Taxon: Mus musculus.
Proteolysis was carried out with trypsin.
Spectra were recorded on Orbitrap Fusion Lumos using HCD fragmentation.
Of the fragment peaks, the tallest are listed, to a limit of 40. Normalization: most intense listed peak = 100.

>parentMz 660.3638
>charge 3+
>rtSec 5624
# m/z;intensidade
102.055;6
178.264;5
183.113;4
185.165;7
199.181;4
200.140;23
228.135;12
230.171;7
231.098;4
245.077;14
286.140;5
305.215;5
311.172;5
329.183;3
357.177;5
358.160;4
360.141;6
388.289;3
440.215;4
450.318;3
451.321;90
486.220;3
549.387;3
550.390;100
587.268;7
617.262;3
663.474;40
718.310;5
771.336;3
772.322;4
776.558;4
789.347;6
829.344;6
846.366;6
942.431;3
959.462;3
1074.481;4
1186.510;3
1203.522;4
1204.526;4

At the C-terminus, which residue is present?
Lysine [K].

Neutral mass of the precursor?
The m/z less the proton mass (1.00728), all multiplied by 3, is 1978.070 Da.

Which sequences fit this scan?
NLTEEMAGLDEIIVK[+304.2071], 0.99

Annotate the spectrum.
102.06 -> immonium E; 200.14 -> a2; 228.14 -> b2; 231.10 -> internal TE; 245.08 -> internal DE; 286.14 -> internal GLD; 305.22 -> tag ion; 311.17 -> b3-H2O; 329.18 -> b3; 357.18 -> internal AGLD; 358.16 -> internal LDE; 360.14 -> internal TEE; 440.22 -> b4-H2O; 451.32 -> y1; 550.39 -> y2; 587.27 -> b5; 663.47 -> y3; 718.31 -> b6; 771.34 -> b7-H2O; 772.32 -> b7-NH3; 776.56 -> y4; 789.35 -> b7; 829.34 -> b8-NH3; 846.37 -> b8; 942.43 -> b9-NH3; 1074.48 -> b10; 1203.52 -> b11; 1204.53 -> b11+i

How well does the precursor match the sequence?
Error in ppm: +4.0 (calculated m/z 660.3612).

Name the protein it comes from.
Myosin-7 (Myh7, Q91Z83), residues 977 to 991.

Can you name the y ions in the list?
y1, y2, y3 and y4.

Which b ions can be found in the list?
b2, b3, b5, b6, b7, b8, b10 and b11.